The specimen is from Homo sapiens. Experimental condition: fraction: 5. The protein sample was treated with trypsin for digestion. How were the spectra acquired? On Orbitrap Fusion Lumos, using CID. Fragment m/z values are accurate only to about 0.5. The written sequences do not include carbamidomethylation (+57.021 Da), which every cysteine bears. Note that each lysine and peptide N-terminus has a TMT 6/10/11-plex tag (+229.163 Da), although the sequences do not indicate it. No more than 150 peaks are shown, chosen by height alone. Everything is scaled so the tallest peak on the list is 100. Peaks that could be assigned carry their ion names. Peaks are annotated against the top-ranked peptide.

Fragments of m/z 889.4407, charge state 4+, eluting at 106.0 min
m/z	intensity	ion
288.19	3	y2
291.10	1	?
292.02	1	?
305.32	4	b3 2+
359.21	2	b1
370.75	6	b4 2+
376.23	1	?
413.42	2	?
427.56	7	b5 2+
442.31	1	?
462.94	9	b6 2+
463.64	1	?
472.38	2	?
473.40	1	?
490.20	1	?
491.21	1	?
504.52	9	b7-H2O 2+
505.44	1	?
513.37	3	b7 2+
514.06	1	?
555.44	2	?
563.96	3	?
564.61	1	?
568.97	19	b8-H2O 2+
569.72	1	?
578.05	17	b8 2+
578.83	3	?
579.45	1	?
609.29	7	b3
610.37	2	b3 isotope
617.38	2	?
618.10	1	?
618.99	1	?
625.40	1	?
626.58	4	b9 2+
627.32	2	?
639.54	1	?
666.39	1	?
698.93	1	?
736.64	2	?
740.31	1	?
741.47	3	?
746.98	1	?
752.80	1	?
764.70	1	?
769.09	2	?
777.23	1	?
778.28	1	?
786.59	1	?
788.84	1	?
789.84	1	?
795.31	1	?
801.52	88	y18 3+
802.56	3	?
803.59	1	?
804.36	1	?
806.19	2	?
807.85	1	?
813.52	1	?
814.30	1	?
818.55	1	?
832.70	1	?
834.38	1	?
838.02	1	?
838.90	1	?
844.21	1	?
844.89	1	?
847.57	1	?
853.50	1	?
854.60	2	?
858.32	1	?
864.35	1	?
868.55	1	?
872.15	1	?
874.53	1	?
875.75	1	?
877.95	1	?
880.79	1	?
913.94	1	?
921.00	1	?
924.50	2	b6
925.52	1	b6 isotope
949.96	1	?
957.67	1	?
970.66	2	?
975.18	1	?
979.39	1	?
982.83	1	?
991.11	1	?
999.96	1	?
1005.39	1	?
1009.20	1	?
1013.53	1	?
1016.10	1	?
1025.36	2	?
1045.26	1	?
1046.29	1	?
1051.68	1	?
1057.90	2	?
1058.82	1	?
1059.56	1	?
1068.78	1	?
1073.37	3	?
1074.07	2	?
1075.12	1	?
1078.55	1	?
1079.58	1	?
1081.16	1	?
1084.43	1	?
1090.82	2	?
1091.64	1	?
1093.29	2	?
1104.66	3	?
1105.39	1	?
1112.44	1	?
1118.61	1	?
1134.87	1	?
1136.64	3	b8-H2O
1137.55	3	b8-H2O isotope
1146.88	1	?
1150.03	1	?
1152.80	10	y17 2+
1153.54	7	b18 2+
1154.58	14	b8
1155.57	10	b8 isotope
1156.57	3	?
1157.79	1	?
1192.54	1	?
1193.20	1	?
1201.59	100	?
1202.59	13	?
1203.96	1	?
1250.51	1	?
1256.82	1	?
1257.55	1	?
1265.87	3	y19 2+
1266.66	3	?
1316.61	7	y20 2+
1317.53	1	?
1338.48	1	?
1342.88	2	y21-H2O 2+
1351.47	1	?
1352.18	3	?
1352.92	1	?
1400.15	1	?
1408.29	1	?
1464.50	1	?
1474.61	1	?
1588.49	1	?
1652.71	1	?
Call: ELHMLATEPPPGITCWQDKDQMDDLR
ID confidence: 99%
Chemical formula: C148[13C]8H246N38[15N]2O48S3
Calculated monoisotopic mass: 3553.7409 Da
Precursor error: -2.0 ppm
Share of listed intensity explained: 50%
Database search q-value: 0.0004
From protein: Ubiquitin-conjugating enzyme E2 T (UBE2T, Q9NPD8)
Protein positions: 10-35
Protein's organism: Homo sapiens
Observed mass: 3553.734 Da
Order taken from the database: L2-H3, P10-D18, K19-D24, L25-R26